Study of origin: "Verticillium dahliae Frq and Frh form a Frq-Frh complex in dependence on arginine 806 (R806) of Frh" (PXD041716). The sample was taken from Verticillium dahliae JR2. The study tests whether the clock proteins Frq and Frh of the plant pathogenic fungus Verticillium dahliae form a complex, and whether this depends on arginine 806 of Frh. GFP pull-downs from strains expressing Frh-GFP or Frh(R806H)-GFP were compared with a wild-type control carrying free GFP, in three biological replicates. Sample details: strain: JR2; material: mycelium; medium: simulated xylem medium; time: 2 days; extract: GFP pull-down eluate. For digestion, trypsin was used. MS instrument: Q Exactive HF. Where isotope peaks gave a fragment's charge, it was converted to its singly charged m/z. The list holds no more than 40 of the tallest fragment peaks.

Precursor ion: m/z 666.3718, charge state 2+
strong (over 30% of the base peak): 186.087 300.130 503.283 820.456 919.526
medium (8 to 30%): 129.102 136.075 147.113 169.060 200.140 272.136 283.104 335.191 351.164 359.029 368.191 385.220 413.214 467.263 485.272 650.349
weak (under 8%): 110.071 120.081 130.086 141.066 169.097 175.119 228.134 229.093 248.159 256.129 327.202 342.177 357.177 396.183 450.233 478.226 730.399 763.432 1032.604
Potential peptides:
* ANNLVGLFPASTK	0.99
PTMs: none
Molecular formula: C60H98N16O18
Monoisotopic mass: 1330.7245 Da
Precursor error: +3.4 ppm
Cleavages seen: 10 of 12
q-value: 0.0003
Termini: one end was not made by the enzyme
Peaks accounted for: [(503.283, "y5"), (820.456, "y8"), (300.130, "b3"), (919.526, "y9"), (186.087, "b2"), (650.349, "y6"), (413.214, "b4"), (385.220, "a4"), (335.191, "y3"), (200.140, "int. NL-CO"), (283.104, "b3-NH3"), (129.102, "y1-H2O"), (485.272, "y5-H2O"), (272.136, "a3"), (147.113, "y1"), (169.060, "b2-NH3"), (120.081, "imm(F)"), (229.093, "int. NN"), (342.177, "int. NNL"), (1032.604, "y10"), (228.134, "int. NL"), (763.432, "y7"), (396.183, "b4-NH3"), (248.159, "y2"), (256.129, "int. PAS"), (357.177, "int. PAST"), (130.086, "y1-NH3"), (169.097, "int. PA"), (327.202, "int. NLV")]